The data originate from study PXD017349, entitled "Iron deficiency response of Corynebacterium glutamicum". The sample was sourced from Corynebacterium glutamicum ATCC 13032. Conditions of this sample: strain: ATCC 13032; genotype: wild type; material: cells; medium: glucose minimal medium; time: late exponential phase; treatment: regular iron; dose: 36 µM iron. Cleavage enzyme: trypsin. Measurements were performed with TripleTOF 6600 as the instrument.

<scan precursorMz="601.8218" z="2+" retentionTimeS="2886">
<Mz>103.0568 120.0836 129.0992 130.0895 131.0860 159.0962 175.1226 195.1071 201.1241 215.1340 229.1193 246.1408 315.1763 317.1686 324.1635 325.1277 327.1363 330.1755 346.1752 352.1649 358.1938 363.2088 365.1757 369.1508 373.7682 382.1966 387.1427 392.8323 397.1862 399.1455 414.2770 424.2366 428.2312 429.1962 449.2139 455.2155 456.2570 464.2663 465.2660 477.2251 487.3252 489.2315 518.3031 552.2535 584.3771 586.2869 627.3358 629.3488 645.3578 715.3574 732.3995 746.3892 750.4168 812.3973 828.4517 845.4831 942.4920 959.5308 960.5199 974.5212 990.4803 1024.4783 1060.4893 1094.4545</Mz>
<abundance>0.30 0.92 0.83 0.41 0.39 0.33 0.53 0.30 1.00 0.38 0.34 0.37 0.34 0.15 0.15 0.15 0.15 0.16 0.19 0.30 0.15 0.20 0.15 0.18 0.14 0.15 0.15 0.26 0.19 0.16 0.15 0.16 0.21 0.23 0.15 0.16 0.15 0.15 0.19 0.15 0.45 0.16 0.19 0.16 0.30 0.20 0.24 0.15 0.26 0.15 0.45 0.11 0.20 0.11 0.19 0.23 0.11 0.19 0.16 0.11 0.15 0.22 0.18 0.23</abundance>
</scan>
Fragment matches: 645.3578 (y6) | 732.3995 (y7) | 845.4831 (y8) | 974.5212 (y9) | 229.1193 (b2) | 358.1938 (y7-NH3++) | 828.4517 (y8-NH3) | 201.1241 (a2)
ID: DLELSQAGITR - 0.90
Theoretical neutral mass: 1201.6303 Da | Precursor mass error: -1.0 ppm | Matched intensity: 17% | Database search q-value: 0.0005 | From protein: Transcriptional regulator (Cgl0010, Q8NUC9) | Organism: Corynebacterium glutamicum | Neutral mass: 1201.629 Da